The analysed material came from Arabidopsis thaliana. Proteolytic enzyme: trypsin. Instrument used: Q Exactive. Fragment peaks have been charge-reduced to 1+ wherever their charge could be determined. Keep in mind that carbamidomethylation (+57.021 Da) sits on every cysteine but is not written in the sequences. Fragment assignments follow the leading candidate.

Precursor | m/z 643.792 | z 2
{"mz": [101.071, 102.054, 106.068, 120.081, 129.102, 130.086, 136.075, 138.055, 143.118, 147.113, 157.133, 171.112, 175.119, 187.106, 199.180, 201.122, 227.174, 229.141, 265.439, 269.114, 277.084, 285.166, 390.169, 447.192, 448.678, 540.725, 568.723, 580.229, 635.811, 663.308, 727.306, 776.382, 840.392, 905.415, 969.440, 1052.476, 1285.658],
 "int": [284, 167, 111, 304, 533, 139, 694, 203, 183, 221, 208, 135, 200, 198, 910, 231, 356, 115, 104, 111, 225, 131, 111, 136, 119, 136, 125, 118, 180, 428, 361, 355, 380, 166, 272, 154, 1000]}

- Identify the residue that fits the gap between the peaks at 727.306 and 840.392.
  The separation is 113.086, consistent with leucine or isoleucine (L/I) at residue mass 113.084.

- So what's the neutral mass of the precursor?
  It comes to 1285.569 Da, via (m/z − 1.00728) × 2.

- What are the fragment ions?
  y1 at 175.12, y5 at 727.31, y6 at 840.39, y7 at 969.44, b2 at 171.11, b4 at 447.19, y5-CH4SO at 663.31, y8-CH4SO at 1052.48, a2 at 143.12, internal-M[Oxidation]EL at 390.17, immonium E at 102.05, immonium F at 120.08

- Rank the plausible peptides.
  VAM[Oxidation]ELFEEM[Oxidation]R
Probability correct: 99%
Next best: none close

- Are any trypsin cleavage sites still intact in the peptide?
  Count: 0.

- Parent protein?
  Pentatricopeptide repeat-containing protein At3g53700, chloroplastic (MEE40, Q9LFF1), residues 418 to 427; number of other genes with the same peptide: 2.